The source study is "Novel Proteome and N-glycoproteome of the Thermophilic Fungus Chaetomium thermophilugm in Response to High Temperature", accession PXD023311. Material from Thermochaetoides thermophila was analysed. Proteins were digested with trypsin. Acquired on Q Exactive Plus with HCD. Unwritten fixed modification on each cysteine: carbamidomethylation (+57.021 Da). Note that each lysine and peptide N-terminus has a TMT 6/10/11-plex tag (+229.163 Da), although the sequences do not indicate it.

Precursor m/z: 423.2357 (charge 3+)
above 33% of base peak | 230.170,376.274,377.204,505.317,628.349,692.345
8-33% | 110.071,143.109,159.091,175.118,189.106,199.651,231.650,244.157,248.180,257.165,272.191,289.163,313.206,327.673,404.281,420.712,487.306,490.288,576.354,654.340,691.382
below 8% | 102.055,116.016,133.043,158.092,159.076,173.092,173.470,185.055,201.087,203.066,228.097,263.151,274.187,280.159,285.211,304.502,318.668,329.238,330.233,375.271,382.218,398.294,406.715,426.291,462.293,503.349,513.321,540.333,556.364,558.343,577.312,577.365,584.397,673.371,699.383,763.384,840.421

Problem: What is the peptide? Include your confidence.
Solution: M[+15.9949]ISDAEK
ID confidence: 0.99

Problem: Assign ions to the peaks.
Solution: 376.274 = y1 | 377.204 = b1 | 230.170 = cleaved tag | 505.317 = y2 | 628.349 = b4-CH4SO | 692.345 = b4 | 490.288 = b2 | 576.354 = y3 | 487.306 = y2-H2O | 691.382 = y4 | 244.157 = y2-H2O(2+) | 513.321 = b3-CH4SO | 763.384 = b5 | 462.293 = a2 | 426.291 = b2-CH4SO | 699.383 = b5-CH4SO | 173.092 = int AE-CO | 203.066 = int SD | 102.055 = immonium E | 201.087 = int AE | 558.343 = y3-H2O | 185.055 = int SD-H2O | 673.371 = y4-H2O

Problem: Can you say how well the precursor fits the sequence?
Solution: A theoretical m/z of 423.2371 puts the error at -3.4 ppm.

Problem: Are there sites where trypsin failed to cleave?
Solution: None were missed.